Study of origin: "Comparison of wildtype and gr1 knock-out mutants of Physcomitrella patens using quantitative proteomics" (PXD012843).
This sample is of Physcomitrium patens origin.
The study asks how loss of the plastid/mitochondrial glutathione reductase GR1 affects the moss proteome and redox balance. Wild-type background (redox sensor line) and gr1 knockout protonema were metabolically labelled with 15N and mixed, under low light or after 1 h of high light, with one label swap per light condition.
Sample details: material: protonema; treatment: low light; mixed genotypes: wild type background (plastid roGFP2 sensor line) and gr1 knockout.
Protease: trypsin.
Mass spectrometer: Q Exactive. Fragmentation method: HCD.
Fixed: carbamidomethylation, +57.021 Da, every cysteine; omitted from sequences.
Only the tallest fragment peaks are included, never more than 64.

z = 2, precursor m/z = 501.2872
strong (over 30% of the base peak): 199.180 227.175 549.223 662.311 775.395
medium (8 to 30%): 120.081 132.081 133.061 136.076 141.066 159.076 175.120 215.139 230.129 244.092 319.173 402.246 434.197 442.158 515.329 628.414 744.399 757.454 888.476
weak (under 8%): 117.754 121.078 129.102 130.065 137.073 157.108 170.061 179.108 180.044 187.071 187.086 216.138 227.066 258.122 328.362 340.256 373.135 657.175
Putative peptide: LLIIDDSGR
Conf.: 0.99
Mods: none | Chemical formula: C43H76N12O15 | Calculated mass: 1000.5553 Da | Cleavages seen: 7 of 8 | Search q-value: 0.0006 | Order taken from the database: S7-G8
Labelled peaks:
mz,ion
175.120,y1
319.173,y3
434.197,y4
549.223,y5
662.311,y6
775.395,y7
888.476,y8
227.175,b2
340.256,b3
157.108,y1-18
199.180,a2